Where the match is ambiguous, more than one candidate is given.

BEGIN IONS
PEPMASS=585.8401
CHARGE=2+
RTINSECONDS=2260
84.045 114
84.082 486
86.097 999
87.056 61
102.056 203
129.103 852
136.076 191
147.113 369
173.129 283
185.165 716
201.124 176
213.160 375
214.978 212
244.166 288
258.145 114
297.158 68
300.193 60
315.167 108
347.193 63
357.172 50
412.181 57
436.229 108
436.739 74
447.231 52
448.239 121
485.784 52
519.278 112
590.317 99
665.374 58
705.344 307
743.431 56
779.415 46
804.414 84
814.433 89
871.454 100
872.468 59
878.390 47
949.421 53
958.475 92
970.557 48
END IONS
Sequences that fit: {"SLNIKEEIPK": "99%"}
PTMs: none
Elemental formula: C52H91N13O17
Bonds covered: 6 of 9
Neutral mass: 1169.666 Da
Residues the ladder does not order: S1-L2, K5-E7
Annotated peaks: 147.113 (y1), 244.166 (y2), 743.431 (y6), 970.557 (y8), 485.784 (y8(2+)), 201.124 (b2), 315.167 (b3), 814.433 (b7), 129.103 (y1-H2O), 297.158 (b3-H2O), 173.129 (a2), 84.045 (E-H2O immonium), 84.082 (K-NH3 immonium), 86.097 (L/I immonium), 87.056 (N immonium), 102.056 (E immonium)

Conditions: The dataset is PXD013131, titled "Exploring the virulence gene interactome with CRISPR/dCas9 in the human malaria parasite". Biological source: Plasmodium falciparum 3D7. The sample: strain: 3D7. The digest was prepared with trypsin. Instrument and fragmentation method: Q Exactive HF-X, HCD.